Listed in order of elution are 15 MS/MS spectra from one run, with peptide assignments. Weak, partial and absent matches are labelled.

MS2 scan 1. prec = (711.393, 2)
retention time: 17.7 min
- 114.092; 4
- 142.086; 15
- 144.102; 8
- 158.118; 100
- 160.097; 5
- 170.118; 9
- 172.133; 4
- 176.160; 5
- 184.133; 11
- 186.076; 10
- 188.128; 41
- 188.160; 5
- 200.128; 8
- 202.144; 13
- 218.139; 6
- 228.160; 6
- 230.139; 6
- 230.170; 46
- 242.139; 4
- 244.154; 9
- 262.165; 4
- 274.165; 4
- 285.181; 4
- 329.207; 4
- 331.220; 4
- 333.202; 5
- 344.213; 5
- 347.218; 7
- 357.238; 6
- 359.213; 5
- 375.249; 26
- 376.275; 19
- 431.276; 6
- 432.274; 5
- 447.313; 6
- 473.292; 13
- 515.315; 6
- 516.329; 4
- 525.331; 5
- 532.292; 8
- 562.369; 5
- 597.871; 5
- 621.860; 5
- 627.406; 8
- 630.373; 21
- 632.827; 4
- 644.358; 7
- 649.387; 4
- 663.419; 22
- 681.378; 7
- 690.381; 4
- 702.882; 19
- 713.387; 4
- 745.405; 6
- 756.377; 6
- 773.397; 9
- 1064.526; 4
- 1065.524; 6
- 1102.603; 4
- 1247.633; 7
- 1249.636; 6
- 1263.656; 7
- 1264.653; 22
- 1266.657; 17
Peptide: [TMT6plex]-EREEW[Oxidation]AK[TMT6plex]
Reliability: possible, 40%
Lower-ranked matches: none
Explained peaks: 230.170: intact tag; 376.275: y1; 702.882: precursor-NH3^2+; 773.397: b4; 532.292: y6^2+; 644.358: b3; 745.405: a4; 756.377: b4-NH3; 447.313: y2; 515.315: b2; 359.213: b1; 331.220: a1; 649.387: y3

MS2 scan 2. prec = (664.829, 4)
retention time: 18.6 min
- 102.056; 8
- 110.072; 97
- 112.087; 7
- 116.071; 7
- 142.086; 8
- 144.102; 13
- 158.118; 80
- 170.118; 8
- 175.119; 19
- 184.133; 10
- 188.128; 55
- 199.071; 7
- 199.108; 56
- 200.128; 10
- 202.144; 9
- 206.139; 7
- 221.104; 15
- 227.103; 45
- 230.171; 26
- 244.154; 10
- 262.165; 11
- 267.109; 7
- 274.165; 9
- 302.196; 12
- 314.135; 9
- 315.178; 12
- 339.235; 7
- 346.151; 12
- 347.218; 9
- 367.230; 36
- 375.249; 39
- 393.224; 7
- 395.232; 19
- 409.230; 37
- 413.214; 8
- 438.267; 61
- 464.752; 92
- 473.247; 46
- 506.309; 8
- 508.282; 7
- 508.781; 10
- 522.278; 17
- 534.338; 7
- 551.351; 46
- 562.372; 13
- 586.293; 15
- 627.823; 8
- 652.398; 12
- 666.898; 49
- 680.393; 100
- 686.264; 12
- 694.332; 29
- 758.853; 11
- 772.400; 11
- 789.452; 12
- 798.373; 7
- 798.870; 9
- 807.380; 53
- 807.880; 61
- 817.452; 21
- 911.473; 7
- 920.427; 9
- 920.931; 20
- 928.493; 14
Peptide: [TMT6plex]-HALEHPEPESEQN[Deamidated]GLERPGSGR
Reliability: confident, 98%
Lower-ranked matches: none
Chemical formula: C108[13C]4H175N34[15N]O40
Explained peaks: 680.393: b4; 110.072: H immonium; 464.752: y9^2+; 438.267: b2; 199.108: PE-CO internal; 473.247: y5; 551.351: b3; 227.103: PE internal; 409.230: b5^2+; 367.230: b1; 694.332: y13^2+; 230.171: intact tag; 817.452: b5; 175.119: y1; 522.278: b7^2+; 586.293: y11^2+; 928.493: y9; 686.264: PESEQN[Deamidated] internal; 315.178: y6^2+; 652.398: a4; 758.853: y14^2+; 920.427: y17^2+; 314.135: PES internal; 102.056: E immonium; 112.087: R-NH3 immonium; 339.235: a1; 911.473: y9-NH3; 267.109: EH internal

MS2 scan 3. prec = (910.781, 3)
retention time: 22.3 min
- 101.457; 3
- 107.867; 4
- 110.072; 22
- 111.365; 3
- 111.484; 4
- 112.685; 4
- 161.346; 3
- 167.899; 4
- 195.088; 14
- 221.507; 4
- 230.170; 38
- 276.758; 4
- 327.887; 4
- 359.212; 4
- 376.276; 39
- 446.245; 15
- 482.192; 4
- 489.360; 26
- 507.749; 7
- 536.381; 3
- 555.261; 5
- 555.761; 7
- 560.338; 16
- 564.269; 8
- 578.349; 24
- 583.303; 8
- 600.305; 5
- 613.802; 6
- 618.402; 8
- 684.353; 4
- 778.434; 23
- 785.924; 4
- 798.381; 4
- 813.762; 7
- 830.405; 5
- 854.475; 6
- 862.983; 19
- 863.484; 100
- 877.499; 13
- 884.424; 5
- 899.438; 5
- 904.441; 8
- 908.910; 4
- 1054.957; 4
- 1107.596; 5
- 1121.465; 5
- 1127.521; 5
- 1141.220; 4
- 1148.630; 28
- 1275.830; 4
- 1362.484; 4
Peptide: [TMT6plex]-ESHTGSGQNVSDGHTEVC[Carbamidomethyl]EIK[TMT6plex] selected as M+1
Reliability: confident, 99%
Lower-ranked matches: none
Chemical formula: C106[13C]8H183N31[15N]2O42S
Explained peaks: 376.276: y1; 230.170: intact tag; 489.360: y2; 778.434: y4; 110.072: H immonium; 446.245: b2; 877.499: y5; 564.269: b9^2+; 583.303: b3; 618.402: y3; 904.441: precursor-H2O^3+; 555.761: b9-H2O^2+ isotope; 613.802: b10^2+; 1107.596: y7; 1127.521: b9; 555.261: b9-H2O^2+; 359.212: b1; 684.353: b4

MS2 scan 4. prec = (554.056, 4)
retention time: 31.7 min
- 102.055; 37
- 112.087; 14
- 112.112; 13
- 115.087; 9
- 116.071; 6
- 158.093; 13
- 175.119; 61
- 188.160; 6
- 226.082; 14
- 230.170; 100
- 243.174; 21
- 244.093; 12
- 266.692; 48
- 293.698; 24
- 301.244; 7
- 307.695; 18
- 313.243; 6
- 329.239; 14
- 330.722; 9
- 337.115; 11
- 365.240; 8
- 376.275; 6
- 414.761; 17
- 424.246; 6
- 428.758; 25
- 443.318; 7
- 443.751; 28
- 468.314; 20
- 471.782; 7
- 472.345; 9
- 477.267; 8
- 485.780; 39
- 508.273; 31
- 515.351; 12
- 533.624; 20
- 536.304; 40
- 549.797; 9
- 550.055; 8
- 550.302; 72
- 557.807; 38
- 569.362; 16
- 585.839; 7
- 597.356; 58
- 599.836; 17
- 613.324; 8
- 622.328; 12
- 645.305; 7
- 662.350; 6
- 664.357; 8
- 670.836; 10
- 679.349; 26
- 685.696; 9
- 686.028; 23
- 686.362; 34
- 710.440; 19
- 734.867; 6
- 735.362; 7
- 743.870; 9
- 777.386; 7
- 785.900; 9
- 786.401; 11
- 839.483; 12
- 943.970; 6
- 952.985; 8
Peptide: [TMT6plex]-VRELENEVEN[Ammonia-loss]EQK[TMT6plex]R
Reliability: likely, 65%
Lower-ranked matches: [TMT6plex]-VRELENEVENEQ[Ammonia-loss]K[TMT6plex]R (unlikely, 5%)
Explained peaks (best match): 230.170: intact tag; 550.302: b7^2+; 175.119: y1; 597.356: b3-NH3; 266.692: y2^2+; 485.780: b6^2+; 557.807: y7^2+; 102.055: E immonium; 508.273: y6^2+; 443.751: y5^2+; 679.349: y9^2+; 428.758: b5^2+; 243.174: b2^2+; 468.314: b2-NH3; 710.440: b4-NH3; 307.695: b3^2+; 599.836: b8^2+; 329.239: b1; 226.082: EN-H2O internal; 112.087: R-NH3 immonium; 158.093: y1-NH3; 244.093: EN internal; 839.483: b5-NH3; 515.351: y2-NH3; 622.328: y8^2+; 670.836: y9-NH3^2+; 549.797: precursor-NH3^4+; 743.870: y10^2+; 330.722: y3^2+; 613.324: y8-H2O^2+; 477.267: b6-NH3^2+; 664.357: b9^2+; 301.244: a1; 735.362: y10-NH3^2+; 777.386: b11^2+; 734.867: y10-H2O^2+

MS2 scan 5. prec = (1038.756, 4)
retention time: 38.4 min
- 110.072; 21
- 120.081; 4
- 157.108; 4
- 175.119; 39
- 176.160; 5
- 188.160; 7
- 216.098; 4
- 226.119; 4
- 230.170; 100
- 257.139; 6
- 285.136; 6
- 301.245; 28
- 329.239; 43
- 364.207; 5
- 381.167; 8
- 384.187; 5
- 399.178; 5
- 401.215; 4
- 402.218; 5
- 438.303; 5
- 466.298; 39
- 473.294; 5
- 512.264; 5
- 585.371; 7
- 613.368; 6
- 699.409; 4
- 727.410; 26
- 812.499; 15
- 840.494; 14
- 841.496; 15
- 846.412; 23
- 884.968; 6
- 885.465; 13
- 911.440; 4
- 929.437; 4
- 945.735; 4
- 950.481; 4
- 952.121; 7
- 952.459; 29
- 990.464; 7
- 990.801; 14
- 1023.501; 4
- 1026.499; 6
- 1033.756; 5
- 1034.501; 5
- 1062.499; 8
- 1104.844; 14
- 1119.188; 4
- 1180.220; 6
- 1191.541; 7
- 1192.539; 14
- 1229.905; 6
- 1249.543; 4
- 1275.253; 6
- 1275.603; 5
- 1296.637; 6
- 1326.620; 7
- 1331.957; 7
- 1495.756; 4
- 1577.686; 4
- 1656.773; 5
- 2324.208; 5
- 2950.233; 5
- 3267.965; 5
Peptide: [TMT6plex]-VHFNLPEDDK[TMT6plex]DMEASSGSGAANTSQTRPNSFPER selected as M+2
Reliability: probable, 90%
Lower-ranked matches: none
Chemical formula: C169[13C]8H275N49[15N]2O62S
Explained peaks: 230.170: intact tag; 329.239: b1; 175.119: y1; 466.298: b2; 952.459: y25^3+ isotope; 301.245: a1; 727.410: b4; 846.412: y7; 110.072: H immonium; 812.499: a5; 841.496: b5 isotope; 840.494: b5; 990.801: y26^3+ isotope; 885.465: b11^2+ isotope; 585.371: a3; 990.464: y26^3+; 952.121: y25^3+; 1191.541: y23^2+; 613.368: b3; 884.968: b11^2+; 285.136: HF internal; 257.139: HF-CO internal; 1296.637: b9; 399.178: HFN internal; 364.207: b4^2+; 438.303: a2; 1033.756: precursor-H2O^4+; 384.187: y3-NH3; 473.294: DK[TMT6plex] internal; 512.264: HFNL internal; 401.215: y3; 120.081: F immonium; 699.409: a4; 950.481: b12^2+; 216.098: NT internal; 929.437: PEDDK[TMT6plex]D internal; 157.108: y1-H2O

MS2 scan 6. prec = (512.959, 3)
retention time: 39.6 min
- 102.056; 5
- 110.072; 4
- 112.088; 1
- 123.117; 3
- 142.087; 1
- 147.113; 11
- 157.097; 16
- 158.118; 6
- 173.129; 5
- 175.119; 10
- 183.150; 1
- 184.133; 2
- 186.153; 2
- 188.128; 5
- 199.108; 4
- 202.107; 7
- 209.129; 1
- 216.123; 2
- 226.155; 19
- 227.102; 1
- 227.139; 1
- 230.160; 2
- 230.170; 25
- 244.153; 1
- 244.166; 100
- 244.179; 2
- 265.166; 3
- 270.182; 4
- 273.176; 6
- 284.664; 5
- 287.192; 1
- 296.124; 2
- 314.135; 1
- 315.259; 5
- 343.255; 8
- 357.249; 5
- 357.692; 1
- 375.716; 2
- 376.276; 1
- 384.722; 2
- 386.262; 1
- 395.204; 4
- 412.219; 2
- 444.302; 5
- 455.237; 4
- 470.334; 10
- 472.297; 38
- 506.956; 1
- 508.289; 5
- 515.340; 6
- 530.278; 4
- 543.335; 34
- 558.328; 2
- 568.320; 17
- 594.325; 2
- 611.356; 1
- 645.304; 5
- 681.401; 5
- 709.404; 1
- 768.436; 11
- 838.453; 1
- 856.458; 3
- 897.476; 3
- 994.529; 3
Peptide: [TMT6plex]-LEAPESILHE[Methyl]R
Reliability: probable, 90%
Lower-ranked matches: none
Chemical formula: C65[13C]4H114N17[15N]O21
Explained peaks: 472.297: b2; 543.335: b3; 230.170: intact tag; 568.320: y4; 768.436: y6; 175.119: y1; 343.255: b1; 515.340: a3; 284.664: y4^2+; 102.056: E immonium; 315.259: a1; 681.401: y5; 444.302: a2; 110.072: H immonium; 455.237: y3; 897.476: y7; 994.529: y8; 856.458: b6; 375.716: y6-H2O^2+; 296.124: PES-H2O internal; 384.722: y6^2+; 506.956: precursor-H2O^3+; 838.453: b6-H2O; 314.135: PES internal; 112.088: R-NH3 immonium

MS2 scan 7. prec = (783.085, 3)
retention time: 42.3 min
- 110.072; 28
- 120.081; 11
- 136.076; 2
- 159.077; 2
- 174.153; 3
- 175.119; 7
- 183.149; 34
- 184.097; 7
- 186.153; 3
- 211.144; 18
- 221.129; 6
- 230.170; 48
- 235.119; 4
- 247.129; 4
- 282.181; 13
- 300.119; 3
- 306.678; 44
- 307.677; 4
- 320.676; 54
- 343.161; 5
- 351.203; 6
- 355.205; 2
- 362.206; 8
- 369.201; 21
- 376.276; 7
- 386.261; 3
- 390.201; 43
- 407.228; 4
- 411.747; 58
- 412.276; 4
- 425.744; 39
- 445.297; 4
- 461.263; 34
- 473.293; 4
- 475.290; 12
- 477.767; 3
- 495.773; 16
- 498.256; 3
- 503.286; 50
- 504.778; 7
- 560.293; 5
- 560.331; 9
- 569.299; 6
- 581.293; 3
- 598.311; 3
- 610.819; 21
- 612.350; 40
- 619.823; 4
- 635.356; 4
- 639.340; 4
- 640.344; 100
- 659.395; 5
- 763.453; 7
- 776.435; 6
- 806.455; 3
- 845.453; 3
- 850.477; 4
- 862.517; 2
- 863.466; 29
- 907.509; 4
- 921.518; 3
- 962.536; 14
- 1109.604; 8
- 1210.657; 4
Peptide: [TMT6plex]-C[Carbamidomethyl]LHPLASETFVSK[Succinyl]DGK[TMT6plex]
Reliability: probable, 90%
Lower-ranked matches: none
Chemical formula: C98[13C]8H169N23[15N]2O32S
Explained peaks: 640.344: b3; 320.676: b3^2+; 503.286: b2; 230.170: intact tag; 390.201: b1; 612.350: a3; 425.744: b5^2+; 183.149: PL-CO internal; 461.263: b6^2+; 863.466: y5; 110.072: H immonium; 610.819: b9-H2O^2+; 369.201: b4^2+; 211.144: PL internal; 495.773: b7-H2O^2+; 962.536: y6; 282.181: PLA internal; 475.290: a2; 120.081: F immonium; 362.206: a1; 1109.604: y7; 376.276: y1; 504.778: b7^2+; 776.435: y4; 569.299: b8^2+; 560.293: b8-H2O^2+; 235.119: HP internal; 619.823: b9^2+; 850.477: b5; 1210.657: y8; 845.453: y5-H2O; 498.256: PLASE internal; 921.518: b6; 159.077: AS internal

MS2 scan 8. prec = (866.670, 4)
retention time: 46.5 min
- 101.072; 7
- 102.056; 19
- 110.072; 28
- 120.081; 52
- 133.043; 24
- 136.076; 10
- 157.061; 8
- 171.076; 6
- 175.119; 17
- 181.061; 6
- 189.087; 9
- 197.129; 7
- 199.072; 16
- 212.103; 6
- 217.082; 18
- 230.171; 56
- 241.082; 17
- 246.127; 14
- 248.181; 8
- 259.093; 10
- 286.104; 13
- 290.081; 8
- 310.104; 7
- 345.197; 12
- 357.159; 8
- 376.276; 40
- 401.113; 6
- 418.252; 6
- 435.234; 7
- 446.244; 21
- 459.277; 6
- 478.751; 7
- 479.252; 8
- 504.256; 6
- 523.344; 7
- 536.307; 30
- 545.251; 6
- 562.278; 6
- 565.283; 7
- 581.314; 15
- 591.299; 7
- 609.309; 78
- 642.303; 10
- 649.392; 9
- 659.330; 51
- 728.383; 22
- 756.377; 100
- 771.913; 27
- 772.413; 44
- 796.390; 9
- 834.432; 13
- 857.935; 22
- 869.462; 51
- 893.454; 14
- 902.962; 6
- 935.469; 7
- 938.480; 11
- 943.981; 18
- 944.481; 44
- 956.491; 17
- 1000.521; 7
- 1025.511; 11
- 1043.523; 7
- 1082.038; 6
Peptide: [TMT6plex]-DTYFLSSEEC[Carbamidomethyl]ITAGDFQNK[TMT6plex]HPNIC[Carbamidomethyl]R selected as M+3
Reliability: probable, 90%
Lower-ranked matches: none
Chemical formula: C144[13C]8H232N38[15N]2O48S2
Explained peaks: 756.377: b4; 609.309: b3; 230.171: intact tag; 120.081: F immonium; 869.462: b5; 659.330: y5; 944.481: y14^2+ isotope; 772.413: y10^2+ isotope; 110.072: H immonium; 771.913: y10^2+; 133.043: C(cam) immonium; 857.935: y12^2+; 728.383: a4; 446.244: b2; 102.056: E immonium; 943.981: y14^2+; 217.082: SE internal; 956.491: b6; 241.082: EE-H2O internal; 175.119: y1; 199.072: SE-H2O internal; 581.314: a3; 893.454: y13^2+; 345.197: b1; 938.480: b6-H2O; 1025.511: b7-H2O; 642.303: y5-NH3; 259.093: EE internal; 136.076: Y immonium; 189.087: SE-CO internal; 796.390: y6; 290.081: EC[Carbamidomethyl] internal; 591.299: b3-H2O; 1043.523: b7; 1000.521: y15^2+; 101.072: Q immonium; 935.469: y14-NH3^2+; 212.103: PN internal; 562.278: y4; 418.252: a2; 545.251: y4-NH3

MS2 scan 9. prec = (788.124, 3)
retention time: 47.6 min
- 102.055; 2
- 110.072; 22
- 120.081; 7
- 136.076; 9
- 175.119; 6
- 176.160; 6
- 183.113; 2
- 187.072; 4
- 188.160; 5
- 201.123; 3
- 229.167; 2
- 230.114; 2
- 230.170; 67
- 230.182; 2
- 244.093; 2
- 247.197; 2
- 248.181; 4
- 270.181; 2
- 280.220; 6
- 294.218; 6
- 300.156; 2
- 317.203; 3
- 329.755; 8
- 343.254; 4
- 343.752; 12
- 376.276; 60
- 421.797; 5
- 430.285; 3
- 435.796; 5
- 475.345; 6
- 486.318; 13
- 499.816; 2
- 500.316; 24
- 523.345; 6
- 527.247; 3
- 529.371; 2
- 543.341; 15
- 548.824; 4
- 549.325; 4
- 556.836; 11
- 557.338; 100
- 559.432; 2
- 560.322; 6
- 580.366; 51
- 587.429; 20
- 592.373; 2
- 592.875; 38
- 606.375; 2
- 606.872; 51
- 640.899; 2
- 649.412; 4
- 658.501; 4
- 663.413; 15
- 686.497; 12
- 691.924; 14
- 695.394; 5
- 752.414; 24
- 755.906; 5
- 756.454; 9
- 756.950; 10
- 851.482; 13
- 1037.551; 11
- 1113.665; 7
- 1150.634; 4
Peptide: [TMT6plex]-K[TMT6plex]VPSENVLGEVGDGFK[TMT6plex]
Reliability: confident, 99%
Lower-ranked matches: none
Chemical formula: C98[13C]12H179N22[15N]3O31; Peptide ends: one end was not made by the enzyme
Explained peaks: 557.338: b6^2+; 230.170: intact tag; 376.276: y1; 580.366: y3; 606.872: b7^2+; 752.414: y5; 500.316: b5^2+; 587.429: b1; 663.413: b8^2+; 691.924: b9^2+; 851.482: y6; 343.752: b2^2+; 686.497: b2; 1037.551: y8; 120.081: F immonium; 1113.665: b6; 523.345: y2; 294.218: b1^2+; 435.796: b4^2+; 695.394: y4; 658.501: a2; 187.072: GE internal; 1150.634: y9; 549.325: b6-NH3^2+ isotope; 548.824: b6-NH3^2+; 527.247: PSENV internal; 559.432: a1; 300.156: LGE internal; 102.055: E immonium; 270.181: VLG internal; 244.093: EN internal

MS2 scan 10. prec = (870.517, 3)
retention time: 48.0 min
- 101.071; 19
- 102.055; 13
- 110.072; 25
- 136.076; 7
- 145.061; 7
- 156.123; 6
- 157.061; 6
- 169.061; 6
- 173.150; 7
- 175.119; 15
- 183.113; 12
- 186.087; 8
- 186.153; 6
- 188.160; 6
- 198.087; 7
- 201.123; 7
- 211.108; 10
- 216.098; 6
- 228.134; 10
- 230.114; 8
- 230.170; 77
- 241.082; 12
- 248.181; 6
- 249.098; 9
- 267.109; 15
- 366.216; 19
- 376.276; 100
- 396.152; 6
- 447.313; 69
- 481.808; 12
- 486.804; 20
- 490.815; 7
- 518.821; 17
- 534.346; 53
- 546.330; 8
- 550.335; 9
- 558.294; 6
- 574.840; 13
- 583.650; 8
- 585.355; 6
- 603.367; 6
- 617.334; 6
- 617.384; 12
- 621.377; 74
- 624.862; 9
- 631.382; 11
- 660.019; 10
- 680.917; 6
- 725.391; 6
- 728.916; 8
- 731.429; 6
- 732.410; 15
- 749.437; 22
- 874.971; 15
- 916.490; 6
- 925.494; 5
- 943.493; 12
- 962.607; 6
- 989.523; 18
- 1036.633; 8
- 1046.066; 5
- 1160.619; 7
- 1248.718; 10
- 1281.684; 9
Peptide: [TMT6plex]-FK[TMT6plex]VEEGIVPDK[TMT6plex]EYVLR selected as M+1
Reliability: probable, 90%
Lower-ranked matches: none
Chemical formula: C113[13C]12H201N24[15N]3O32
Explained peaks: 230.170: intact tag; 518.821: y6^2+; 175.119: y1; 574.840: b6^2+; 102.055: E immonium; 481.808: b4^2+; 631.382: b7^2+; 1248.718: y8; 550.335: y4; 624.862: y8^2+; 546.330: b5^2+; 1036.633: y6; 136.076: Y immonium; 680.917: b8^2+; 962.607: b4

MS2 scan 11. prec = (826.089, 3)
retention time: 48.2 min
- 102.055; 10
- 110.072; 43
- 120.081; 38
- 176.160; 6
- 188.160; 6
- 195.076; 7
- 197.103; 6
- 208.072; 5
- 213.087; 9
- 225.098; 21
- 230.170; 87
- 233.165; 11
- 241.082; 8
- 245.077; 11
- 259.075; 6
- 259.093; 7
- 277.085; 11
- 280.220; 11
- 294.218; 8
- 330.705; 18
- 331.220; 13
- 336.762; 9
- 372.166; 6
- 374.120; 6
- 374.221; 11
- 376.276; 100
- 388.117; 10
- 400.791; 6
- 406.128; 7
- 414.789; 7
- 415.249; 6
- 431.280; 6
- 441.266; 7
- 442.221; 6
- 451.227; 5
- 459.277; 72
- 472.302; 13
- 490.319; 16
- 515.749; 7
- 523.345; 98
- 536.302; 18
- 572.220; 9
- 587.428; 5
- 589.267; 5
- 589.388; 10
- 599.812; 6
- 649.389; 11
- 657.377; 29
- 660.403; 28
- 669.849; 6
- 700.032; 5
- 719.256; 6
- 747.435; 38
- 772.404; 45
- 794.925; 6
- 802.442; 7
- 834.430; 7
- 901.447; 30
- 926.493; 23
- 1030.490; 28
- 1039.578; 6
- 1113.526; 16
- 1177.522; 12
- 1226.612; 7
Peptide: unassigned

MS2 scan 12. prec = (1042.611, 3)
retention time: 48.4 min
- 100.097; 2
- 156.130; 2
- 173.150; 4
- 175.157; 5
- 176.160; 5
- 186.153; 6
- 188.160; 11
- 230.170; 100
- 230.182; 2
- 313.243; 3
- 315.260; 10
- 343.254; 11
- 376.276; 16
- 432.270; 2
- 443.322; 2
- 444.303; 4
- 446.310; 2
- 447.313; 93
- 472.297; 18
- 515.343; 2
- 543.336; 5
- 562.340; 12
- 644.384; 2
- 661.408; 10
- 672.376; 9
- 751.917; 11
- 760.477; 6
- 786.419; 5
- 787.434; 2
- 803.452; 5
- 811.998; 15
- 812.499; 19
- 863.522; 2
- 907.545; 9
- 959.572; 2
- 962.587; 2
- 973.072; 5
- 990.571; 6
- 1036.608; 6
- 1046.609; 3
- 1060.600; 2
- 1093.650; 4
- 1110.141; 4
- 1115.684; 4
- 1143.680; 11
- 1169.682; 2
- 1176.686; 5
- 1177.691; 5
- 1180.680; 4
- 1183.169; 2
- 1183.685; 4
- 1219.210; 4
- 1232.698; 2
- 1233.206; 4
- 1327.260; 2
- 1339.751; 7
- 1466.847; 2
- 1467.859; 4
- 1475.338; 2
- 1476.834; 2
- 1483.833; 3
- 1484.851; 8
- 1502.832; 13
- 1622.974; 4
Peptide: [TMT6plex]-IEAQNK[TMT6plex]P[Oxidation]FDAK[TMT6plex]SSVFVVDAK[TMT6plex]
Reliability: likely, 65%
Lower-ranked matches: none
Explained peaks: 230.170: intact tag; 447.313: y2; 472.297: b2; 376.276: y1; 562.340: y3; 343.254: b1; 661.408: y4; 315.260: a1; 907.545: y6; 760.477: y5; 1036.608: precursor-H2O^3+; 543.336: b3; 1093.650: y8; 1180.680: y9; 1219.210: y16-H2O^2+; 1233.206: b16^2+; 444.303: a2; 1110.141: b14^2+; 1060.600: b13^2+; 644.384: y4-NH3; 515.343: a3

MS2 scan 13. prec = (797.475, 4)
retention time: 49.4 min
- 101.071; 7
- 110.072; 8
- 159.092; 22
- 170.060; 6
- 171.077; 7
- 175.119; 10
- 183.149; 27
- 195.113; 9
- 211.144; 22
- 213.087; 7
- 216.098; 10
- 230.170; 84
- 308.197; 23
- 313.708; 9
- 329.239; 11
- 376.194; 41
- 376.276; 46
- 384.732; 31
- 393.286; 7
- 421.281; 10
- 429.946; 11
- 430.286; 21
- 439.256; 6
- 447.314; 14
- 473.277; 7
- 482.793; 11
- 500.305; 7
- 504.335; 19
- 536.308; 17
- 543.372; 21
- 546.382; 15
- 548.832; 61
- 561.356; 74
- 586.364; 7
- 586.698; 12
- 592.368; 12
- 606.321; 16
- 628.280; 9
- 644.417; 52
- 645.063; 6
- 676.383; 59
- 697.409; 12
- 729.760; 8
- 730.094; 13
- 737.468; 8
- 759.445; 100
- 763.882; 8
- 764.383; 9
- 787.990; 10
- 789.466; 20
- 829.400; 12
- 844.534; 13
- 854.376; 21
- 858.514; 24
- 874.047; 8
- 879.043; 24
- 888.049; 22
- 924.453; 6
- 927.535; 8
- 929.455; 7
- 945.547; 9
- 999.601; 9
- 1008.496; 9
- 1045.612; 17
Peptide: [TMT6plex]-EVK[TMT6plex]K[TMT6plex]DSVTLSWEPPLIDGGAK[TMT6plex] selected as M+1
Reliability: confident, 99%
Lower-ranked matches: none
Chemical formula: C134[13C]16H245N29[15N]4O41
Explained peaks: 230.170: intact tag; 561.356: y4; 548.832: y9^2+; 676.383: y5; 644.417: b5^2+; 376.276: y1; 183.149: PL-CO internal; 879.043: b10-H2O^2+; 308.197: PPL internal; 159.092: W immonium; 211.144: PL internal; 888.049: b10^2+; 430.286: a2; 789.466: y6; 504.335: y3; 536.308: PPLID internal; 1045.612: b12^2+; 447.314: y2; 844.534: b9^2+; 730.094: b13^3+ isotope; 592.368: b10^3+; 697.409: b12^3+; 429.946: b5^3+; 421.281: PPLI internal; 787.990: b8^2+; 999.601: y8; 195.113: PP internal; 737.468: b7^2+; 729.760: b13^3+; 500.305: y8^2+; 439.256: PLID internal

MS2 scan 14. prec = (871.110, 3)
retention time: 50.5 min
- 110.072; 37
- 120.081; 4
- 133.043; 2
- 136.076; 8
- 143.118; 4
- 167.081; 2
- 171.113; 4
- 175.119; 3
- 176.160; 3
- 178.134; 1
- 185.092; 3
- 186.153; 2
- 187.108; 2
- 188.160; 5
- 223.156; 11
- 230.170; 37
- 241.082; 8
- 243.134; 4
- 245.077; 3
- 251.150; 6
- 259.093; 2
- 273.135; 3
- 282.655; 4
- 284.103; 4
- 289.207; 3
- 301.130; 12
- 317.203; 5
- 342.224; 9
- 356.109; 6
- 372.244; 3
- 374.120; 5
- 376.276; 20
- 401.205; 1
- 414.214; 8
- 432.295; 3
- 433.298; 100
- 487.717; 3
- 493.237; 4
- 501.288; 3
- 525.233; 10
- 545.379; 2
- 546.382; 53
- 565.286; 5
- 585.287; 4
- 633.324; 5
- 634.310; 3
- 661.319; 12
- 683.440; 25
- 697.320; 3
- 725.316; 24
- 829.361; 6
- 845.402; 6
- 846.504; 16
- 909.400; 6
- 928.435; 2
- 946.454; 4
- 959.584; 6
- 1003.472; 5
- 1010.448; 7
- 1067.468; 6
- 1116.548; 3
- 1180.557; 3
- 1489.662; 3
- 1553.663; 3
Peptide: unassigned

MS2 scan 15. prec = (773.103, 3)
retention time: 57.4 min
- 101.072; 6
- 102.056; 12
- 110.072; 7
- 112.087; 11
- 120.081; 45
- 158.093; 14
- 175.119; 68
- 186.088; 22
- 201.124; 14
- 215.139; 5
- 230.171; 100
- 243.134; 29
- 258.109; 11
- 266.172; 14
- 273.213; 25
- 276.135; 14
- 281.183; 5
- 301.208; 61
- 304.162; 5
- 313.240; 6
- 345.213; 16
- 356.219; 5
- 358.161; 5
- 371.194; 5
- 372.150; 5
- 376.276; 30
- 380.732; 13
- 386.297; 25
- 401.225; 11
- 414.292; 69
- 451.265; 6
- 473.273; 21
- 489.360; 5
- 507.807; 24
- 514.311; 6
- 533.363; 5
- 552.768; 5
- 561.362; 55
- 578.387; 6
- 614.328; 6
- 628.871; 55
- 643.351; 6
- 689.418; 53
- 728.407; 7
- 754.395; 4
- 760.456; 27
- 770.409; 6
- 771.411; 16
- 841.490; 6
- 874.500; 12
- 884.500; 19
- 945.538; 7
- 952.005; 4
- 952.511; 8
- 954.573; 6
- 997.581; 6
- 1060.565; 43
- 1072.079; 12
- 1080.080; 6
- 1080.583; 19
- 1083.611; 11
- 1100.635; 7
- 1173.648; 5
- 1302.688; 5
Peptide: [TMT6plex]-AIFQANADLELLQELSRR selected as M+1
Reliability: confident, 99%
Lower-ranked matches: none
Chemical formula: C99[13C]4H171N28[15N]O31
Explained peaks: 230.171: intact tag; 414.292: b2; 175.119: y1; 301.208: b1; 561.362: b3; 628.871: y10^2+; 689.418: b4; 120.081: F immonium; 1060.565: b8; 243.134: LE internal; 760.456: b5; 386.297: a2; 273.213: a1; 507.807: y8^2+; 186.088: AN internal; 884.500: y7-NH3; 771.411: y6-NH3; 158.093: y1-NH3; 201.124: LS internal; 266.172: y4^2+; 276.135: FQ internal; 874.500: b6; 102.056: E immonium; 258.109: QE internal; 401.225: y3-NH3; 112.087: R-NH3 immonium; 952.511: y16^2+ isotope; 945.538: b7; 514.311: y4-NH3; 997.581: y8-NH3; 101.072: Q immonium; 643.351: y5-NH3; 451.265: y7^2+; 770.409: y13-NH3^2+; 533.363: a3; 1173.648: b9; 215.139: LE-CO internal; 356.219: LEL internal; 371.194: LQE internal; 1302.688: b10; 358.161: DLE internal; 372.150: ANAD internal; 952.005: y16^2+

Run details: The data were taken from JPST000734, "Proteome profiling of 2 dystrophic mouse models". This one is from Mus musculus. Sample conditions: strain: C57BL/6 background; material: tibialis anterior muscle; health: mixed: healthy and Duchenne muscular dystrophy models; time: 16 weeks of age; multiplexed genotypes: wild type, mdx, mdx52 (3 mice each); fraction: IEF fraction 66. Digestion enzyme: trypsin. Tandem mass spectra were obtained on Q Exactive by means of HCD fragmentation.